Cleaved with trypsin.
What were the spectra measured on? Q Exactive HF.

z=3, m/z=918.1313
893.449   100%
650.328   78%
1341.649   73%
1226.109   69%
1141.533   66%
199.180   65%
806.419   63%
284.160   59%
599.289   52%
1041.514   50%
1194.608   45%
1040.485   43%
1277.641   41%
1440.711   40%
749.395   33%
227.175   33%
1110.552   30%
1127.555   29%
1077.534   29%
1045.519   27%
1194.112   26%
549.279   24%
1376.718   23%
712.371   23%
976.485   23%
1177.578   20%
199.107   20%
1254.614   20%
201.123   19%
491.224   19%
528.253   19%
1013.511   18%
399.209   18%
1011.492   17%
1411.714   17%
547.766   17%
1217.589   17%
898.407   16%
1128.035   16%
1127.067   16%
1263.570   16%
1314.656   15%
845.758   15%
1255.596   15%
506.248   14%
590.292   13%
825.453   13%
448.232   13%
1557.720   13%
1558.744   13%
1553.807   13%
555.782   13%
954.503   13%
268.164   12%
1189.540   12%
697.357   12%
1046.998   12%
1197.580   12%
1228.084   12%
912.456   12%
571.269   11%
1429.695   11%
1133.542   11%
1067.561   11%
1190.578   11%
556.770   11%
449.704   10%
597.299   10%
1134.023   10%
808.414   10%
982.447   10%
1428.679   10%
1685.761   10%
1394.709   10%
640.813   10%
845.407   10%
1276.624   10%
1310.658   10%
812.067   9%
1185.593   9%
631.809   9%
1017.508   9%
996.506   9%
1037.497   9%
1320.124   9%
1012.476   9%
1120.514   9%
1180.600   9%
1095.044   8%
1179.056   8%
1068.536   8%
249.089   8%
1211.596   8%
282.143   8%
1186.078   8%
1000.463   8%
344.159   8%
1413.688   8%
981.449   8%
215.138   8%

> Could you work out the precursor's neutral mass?
2751.372 Da. Working: subtract the proton mass 1.00728 from the m/z, then multiply by 3.

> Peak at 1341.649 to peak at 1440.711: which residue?
The step is 99.062; valine (V) has residue mass 99.068 and matches it.

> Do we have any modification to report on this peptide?
Yes, this peptide has oxidation on M17 and carbamidomethylation on C23.

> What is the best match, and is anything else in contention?
LSTPTYGDLNHLVSLTM[Oxidation]SGVTTC[Carbamidomethyl]LR 0.90

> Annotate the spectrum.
{"y(8)": 893.449, "y(5)": 650.328, "y(12)": 1341.649, "y(22)(2+)": 1226.109, "y(10)": 1141.533, "y(7)": 806.419, "b(3)-18": 284.160, "y(9)": 1040.485, "y(12)-64": 1277.641, "y(13)": 1440.711, "y(6)": 749.395, "y(10)-64": 1077.534, "y(19)(2+)": 1045.519, "y(4)": 549.279, "y(13)-64": 1376.718, "y(9)-64": 976.485, "y(21)(2+)": 1177.578, "TP internal": 199.107, "y(11)": 1254.614, "b(2)": 201.123, "b(13)": 1411.714, "y(22)-17(2+)": 1217.589, "y(3)": 448.232, "y(14)": 1553.807, "b(13)-18(2+)": 697.357, "parent-17(3+)": 912.456, "y(10)(2+)": 571.269, "y(23)(2+)": 1276.624, "TM[Oxidation] internal": 249.089, "LT internal": 215.138}